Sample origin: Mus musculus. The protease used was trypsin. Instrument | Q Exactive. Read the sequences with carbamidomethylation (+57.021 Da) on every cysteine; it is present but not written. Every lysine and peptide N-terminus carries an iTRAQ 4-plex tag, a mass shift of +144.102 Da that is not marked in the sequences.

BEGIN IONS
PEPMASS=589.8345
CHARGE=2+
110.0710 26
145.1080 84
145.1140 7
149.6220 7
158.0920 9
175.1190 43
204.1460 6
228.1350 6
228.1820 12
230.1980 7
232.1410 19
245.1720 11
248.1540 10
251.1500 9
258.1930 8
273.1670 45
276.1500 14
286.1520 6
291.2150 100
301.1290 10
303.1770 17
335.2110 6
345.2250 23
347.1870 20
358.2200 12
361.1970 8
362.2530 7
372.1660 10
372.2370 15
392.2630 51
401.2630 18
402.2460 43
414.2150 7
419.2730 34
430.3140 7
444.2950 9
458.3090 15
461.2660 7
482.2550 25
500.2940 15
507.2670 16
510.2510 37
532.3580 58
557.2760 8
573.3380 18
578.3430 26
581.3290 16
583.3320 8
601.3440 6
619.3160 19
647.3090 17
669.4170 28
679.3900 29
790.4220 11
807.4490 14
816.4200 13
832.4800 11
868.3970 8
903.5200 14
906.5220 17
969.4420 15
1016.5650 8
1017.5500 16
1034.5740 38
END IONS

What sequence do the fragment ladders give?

Converting the precursor at m/z 589.8345 (2+) to neutral mass gives 1177.654 Da.

y series read C-terminus first; origin at water plus a proton (19.018):
y1 291.2150: +272.1972 = K(+144.10)
y2 419.2730: +128.0580 = Q
y3 532.3580: +113.0850 = L/I
y4 669.4170: +137.0590 = H
y5 832.4800: +163.0630 = Y
y6 903.5200: +71.0400 = A
From the final y ion to the whole peptide (MH+): 275.14 = M with the terminal +144.10

b-ion ladder, read starting at the N-terminus, from a single proton (1.007):
b1 276.1500: +275.1427 = M with the terminal +144.10
b2 347.1870: +71.0370 = A
b3 510.2510: +163.0640 = Y
b4 647.3090: +137.0580 = H
Remainder from the last b ion to MH+ minus water: 513.34 = a gap (residues unknown)

The matched peptide reads MAYHLQK and has a calculated mass of 1177.652 Da. These steps cannot tell L from I.

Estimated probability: 0.99
Annotated peaks: {"110.0710": "imm H", "145.1080": "tag ion", "248.1540": "a1+", "276.1500": "b1+", "291.2150": "y1+", "335.2110": "y4++", "347.1870": "b2+", "372.1660": "internal-AYH", "401.2630": "y2-H2O+", "402.2460": "y2-NH3+", "414.2150": "internal-YHL", "419.2730": "y2+", "482.2550": "a3+", "510.2510": "b3+", "532.3580": "y3+", "619.3160": "a4+", "647.3090": "b4+", "669.4170": "y4+", "832.4800": "y5+", "903.5200": "y6+"}